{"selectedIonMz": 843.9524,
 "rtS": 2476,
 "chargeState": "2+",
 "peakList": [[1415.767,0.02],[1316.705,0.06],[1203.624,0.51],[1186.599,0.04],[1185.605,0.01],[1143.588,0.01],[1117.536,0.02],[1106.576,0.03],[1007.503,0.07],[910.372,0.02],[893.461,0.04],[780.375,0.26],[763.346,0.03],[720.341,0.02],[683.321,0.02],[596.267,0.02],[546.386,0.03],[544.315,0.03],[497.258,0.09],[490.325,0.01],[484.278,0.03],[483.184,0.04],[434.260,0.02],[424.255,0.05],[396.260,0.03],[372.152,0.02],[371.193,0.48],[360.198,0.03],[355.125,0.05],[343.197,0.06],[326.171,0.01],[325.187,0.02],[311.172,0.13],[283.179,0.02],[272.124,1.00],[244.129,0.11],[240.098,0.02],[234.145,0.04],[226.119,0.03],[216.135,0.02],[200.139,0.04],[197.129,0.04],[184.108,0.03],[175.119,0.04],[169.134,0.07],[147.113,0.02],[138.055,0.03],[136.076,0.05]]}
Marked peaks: 169.134 [PV-CO internal] | 175.119 [y1] | 197.129 [PV internal] | 244.129 [a2] | 272.124 [b2] | 311.172 [PVN internal] | 325.187 [NLP internal] | 343.197 [a3] | 360.198 [y3] | 371.193 [b3] | 424.255 [LPVN internal] | 484.278 [b4] | 497.258 [y4] | 683.321 [y6] | 763.346 [y7-NH3] | 780.375 [y7] | 893.461 [y8] | 1007.503 [y9] | 1106.576 [y10] | 1185.605 [y11-H2O] | 1186.599 [y11-NH3] | 1203.624 [y11] | 1316.705 [y12] | 1415.767 [y13]
Suggested sequence: (+57.02)-VDVLPVNLPGEHGQR
Assignment confidence: more likely than not

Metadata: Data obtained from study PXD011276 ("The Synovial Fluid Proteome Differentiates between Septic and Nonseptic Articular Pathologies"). The material is from Equus caballus. The study profiles the equine synovial fluid proteome to find protein markers that separate septic from non-septic joint disease, and osteoarthritis from osteochondrosis. Synovial fluid from clinically diagnosed horses and from healthy abattoir joints was compared by label-free quantitative proteomics. The runs here cover the healthy, osteoarthritis and osteochondrosis groups. The sample: material: synovial fluid; health: osteochondrosis; extract: ProteoMiner low-abundance protein enrichment, on-bead tryptic digest. Digested with trypsin. For these measurements the instrument was Q Exactive.